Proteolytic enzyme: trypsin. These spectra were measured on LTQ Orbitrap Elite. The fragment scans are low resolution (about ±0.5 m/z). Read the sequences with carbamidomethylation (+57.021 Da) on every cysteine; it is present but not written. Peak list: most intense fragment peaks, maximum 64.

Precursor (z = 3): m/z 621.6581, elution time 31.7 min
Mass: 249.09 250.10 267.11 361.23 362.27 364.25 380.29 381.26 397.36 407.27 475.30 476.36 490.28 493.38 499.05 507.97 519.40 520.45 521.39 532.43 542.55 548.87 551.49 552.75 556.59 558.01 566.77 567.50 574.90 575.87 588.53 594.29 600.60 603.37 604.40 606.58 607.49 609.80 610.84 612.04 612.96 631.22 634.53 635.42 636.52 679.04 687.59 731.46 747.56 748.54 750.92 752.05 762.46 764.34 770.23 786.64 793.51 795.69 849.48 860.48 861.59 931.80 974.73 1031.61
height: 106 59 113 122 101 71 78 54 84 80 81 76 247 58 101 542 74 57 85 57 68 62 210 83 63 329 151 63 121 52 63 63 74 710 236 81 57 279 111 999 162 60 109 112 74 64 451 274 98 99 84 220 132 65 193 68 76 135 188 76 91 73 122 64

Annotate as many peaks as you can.
361.23,y3 +SVR
490.28,y4 +E
603.37,y5 +L
731.46,y6 +Q
507.97,y9^2+ +PSV
551.49,y10^2+ +S
762.46,b6
849.48,b7 +S
566.77,b10^2+ +PSV
687.59,b12^2+ +QL
752.05,b13^2+ +E
795.69,b14^2+ +S
558.01,b10-H2O^2+
604.40,y5 13C

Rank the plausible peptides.
* YRAELESPSVQLESVR: near certain

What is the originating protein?
DRBM domain-containing protein (Tb03.28C22.80, Q57WD9), residues 349 to 364.

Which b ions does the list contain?
b6, b7, b10, b12, b13 and b14.